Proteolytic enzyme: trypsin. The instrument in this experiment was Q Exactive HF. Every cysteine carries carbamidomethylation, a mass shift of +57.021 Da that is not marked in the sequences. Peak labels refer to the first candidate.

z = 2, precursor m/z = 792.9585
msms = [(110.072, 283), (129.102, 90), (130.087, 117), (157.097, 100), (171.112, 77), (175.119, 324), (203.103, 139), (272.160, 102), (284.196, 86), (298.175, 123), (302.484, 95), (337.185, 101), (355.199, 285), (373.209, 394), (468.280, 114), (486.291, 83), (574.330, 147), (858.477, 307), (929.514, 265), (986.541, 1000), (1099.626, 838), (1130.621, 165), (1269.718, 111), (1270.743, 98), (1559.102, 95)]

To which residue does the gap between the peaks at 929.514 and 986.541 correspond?
gap=57.027; residue=glycine (G); residue mass=57.021

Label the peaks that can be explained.
175.119  y1
574.330  y6
858.477  y9
929.514  y10
986.541  y11
1099.626  y12
1269.718  y14
203.103  b2
373.209  b4
486.291  b5
298.175  b3-H2O
355.199  b4-H2O
468.280  b5-H2O
171.112  internal IG
272.160  internal TIG
284.196  internal IGI

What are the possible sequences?
TTIGIIGAGNIGSALAR 99%

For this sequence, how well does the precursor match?
+1.9 ppm, based on a calculated m/z of 792.9570.

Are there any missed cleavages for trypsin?
Missed cleavages: none.

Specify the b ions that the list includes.
b2, b4 and b5.

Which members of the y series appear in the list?
y1, y6, y9, y10, y11, y12 and y14.